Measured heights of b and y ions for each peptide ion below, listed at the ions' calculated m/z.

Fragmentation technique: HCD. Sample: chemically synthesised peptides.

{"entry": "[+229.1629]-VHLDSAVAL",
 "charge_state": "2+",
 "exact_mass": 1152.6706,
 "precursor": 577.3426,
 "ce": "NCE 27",
 "peak_mz": [132.102, 203.139, 302.207, 347.708, 391.224, 426.742, 466.298, 476.277, 511.795, 579.382, 694.409, 781.441, 852.478, 951.546, 1022.583],
 "I": [3.0, 12.0, 3.0, 5.0, 17.0, 100.0, 2.0, 76.0, 44.0, 2.0, 2.0, 2.0, 15.0, 11.0, 1.0],
 "ann": ["y1", "y2", "y3", "b4²⁺", "b5²⁺", "b6²⁺", "b2", "b7²⁺", "b8²⁺", "b3", "b4", "b5", "b6", "b7", "b8"]}

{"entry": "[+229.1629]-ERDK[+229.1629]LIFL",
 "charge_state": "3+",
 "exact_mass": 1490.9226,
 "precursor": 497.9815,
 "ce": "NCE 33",
 "peak_mz": [132.102, 258.161, 279.170, 315.674, 359.213, 494.303, 515.314, 550.845, 567.366, 607.387, 680.921, 862.596],
 "I": [30.0, 16.0, 100.0, 70.0, 10.0, 12.0, 8.0, 28.0, 18.0, 56.0, 18.0, 16.0],
 "ann": ["y1", "b2²⁺", "y2", "b3²⁺", "b1", "b4²⁺", "b2", "b5²⁺", "y7²⁺", "b6²⁺", "b7²⁺", "y5"]}

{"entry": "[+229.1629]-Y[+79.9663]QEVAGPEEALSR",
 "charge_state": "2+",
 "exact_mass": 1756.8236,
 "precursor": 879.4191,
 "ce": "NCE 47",
 "peak_mz": [175.119, 262.151, 375.235, 446.272, 473.200, 575.315, 579.293, 601.258, 704.357, 730.301, 829.369, 858.432, 900.407, 929.469, 957.428, 1028.537, 1157.580, 1183.523],
 "I": [88.0, 30.0, 12.0, 53.0, 76.0, 32.0, 3.0, 52.0, 4.0, 100.0, 46.0, 15.0, 30.0, 19.0, 33.0, 12.0, 7.0, 4.0],
 "ann": ["y1", "y2", "y3", "y4", "b1", "y5", "y11²⁺", "b2", "y6", "b3", "b4", "y8", "b5", "y9", "b6", "y10", "y11", "b8"]}

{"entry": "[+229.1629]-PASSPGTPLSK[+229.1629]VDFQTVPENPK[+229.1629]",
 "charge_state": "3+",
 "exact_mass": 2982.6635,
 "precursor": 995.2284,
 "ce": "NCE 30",
 "peak_mz": [376.276, 473.328, 572.324, 741.440, 790.974, 813.467, 827.446, 848.488, 922.022, 986.051, 1036.575, 1086.109, 1206.681, 1256.178, 1288.710],
 "I": [16.7, 50.0, 33.3, 16.7, 16.7, 100.0, 16.7, 83.3, 16.7, 50.0, 50.0, 83.3, 33.3, 33.3, 16.7],
 "ann": ["y1", "y2", "b4", "b11²⁺", "b12²⁺", "y5", "b7", "b13²⁺", "b14²⁺", "b15²⁺", "b16²⁺", "b17²⁺", "y18²⁺", "b20²⁺", "y9"]}

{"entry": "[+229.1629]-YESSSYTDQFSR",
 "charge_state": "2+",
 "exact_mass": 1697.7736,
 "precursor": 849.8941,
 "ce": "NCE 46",
 "peak_mz": [175.119, 262.151, 393.234, 409.219, 522.276, 537.278, 609.308, 652.305, 696.340, 753.353, 783.372, 916.416, 946.436, 1003.448, 1090.480, 1162.510, 1177.512],
 "I": [100.0, 22.0, 53.0, 13.0, 56.0, 73.0, 31.0, 7.0, 41.0, 9.0, 52.0, 5.0, 7.0, 6.0, 4.0, 12.0, 4.0],
 "ann": ["y1", "y2", "b1", "y3", "b2", "y4", "b3", "y5", "b4", "y6", "b5", "y7", "b6", "y8", "y9", "b8", "y10"]}

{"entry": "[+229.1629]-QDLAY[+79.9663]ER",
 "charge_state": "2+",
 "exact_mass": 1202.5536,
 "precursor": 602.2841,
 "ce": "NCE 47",
 "peak_mz": [175.119, 304.162, 358.229, 473.256, 547.191, 586.340, 618.228, 657.377, 731.312, 846.339, 900.407],
 "I": [85.0, 11.0, 23.0, 100.0, 5.0, 41.0, 9.0, 33.0, 29.0, 5.0, 2.0],
 "ann": ["y1", "y2", "b1", "b2", "y3", "b3", "y4", "b4", "y5", "y6", "b5"]}

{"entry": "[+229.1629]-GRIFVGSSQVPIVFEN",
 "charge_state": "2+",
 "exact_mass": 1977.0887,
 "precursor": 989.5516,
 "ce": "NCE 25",
 "peak_mz": [133.061, 262.103, 409.172, 443.293, 508.240, 556.377, 581.333, 630.867, 679.393, 703.445, 718.377, 735.935, 785.469, 802.514, 817.445, 859.004, 923.525, 946.567, 1033.599, 1161.658, 1176.589, 1260.726, 1470.863, 1569.931],
 "I": [2.0, 6.0, 12.0, 1.0, 9.0, 2.0, 6.0, 36.0, 10.0, 3.0, 52.0, 54.0, 100.0, 6.0, 4.0, 50.0, 82.0, 2.0, 1.0, 5.0, 1.0, 39.0, 5.0, 5.0],
 "ann": ["y1", "y2", "y3", "b2", "y4", "b3", "b9²⁺", "b10²⁺", "b11²⁺", "b4", "y6", "b12²⁺", "b13²⁺", "b5", "y7", "b14²⁺", "b15²⁺", "b7", "b8", "b9", "y11", "b10", "b12", "b13"]}

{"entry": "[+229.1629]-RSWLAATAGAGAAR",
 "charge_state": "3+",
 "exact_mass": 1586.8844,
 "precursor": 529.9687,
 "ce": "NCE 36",
 "peak_mz": [175.119, 193.639, 223.130, 237.155, 246.156, 287.159, 317.193, 330.195, 337.683, 374.215, 386.737, 422.256, 445.252, 457.774, 473.303, 502.273, 508.298, 543.817, 572.327, 573.310, 607.846, 636.357, 659.383, 671.875, 674.358, 707.394, 745.395, 772.467, 816.432, 843.504, 914.541, 929.516, 1015.589, 1115.596, 1202.628],
 "I": [57.0, 6.0, 1.0, 15.0, 4.0, 1.0, 5.0, 16.0, 2.0, 28.0, 24.0, 58.0, 20.0, 44.0, 4.0, 100.0, 48.0, 23.0, 42.0, 78.0, 11.0, 44.0, 9.0, 18.0, 47.0, 9.0, 31.0, 7.0, 21.0, 10.0, 7.0, 3.0, 3.0, 3.0, 2.0],
 "ann": ["y1", "b1²⁺", "y5²⁺", "b2²⁺", "y2", "y7²⁺", "y3", "b3²⁺", "y8²⁺", "y4", "b4²⁺", "b5²⁺", "y5", "b6²⁺", "b2", "y6", "b7²⁺", "b8²⁺", "b9²⁺", "y7", "b10²⁺", "b11²⁺", "b3", "b12²⁺", "y8", "b13²⁺", "y9", "b4", "y10", "b5", "b6", "y11", "b7", "y12", "y13"]}

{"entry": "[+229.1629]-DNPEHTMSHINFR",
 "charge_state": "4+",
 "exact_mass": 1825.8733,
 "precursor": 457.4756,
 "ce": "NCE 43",
 "peak_mz": [175.119, 322.187, 343.690, 345.197, 411.701, 436.230, 459.240, 462.225, 549.314, 556.293, 685.335, 773.405, 904.446, 1005.493],
 "I": [31.0, 11.0, 8.0, 50.0, 13.0, 31.0, 100.0, 7.0, 26.0, 10.0, 30.0, 14.0, 7.0, 6.0],
 "ann": ["y1", "y2", "y5²⁺", "b1", "b5²⁺", "y3", "b2", "b6²⁺", "y4", "b3", "b4", "y6", "y7", "y8"]}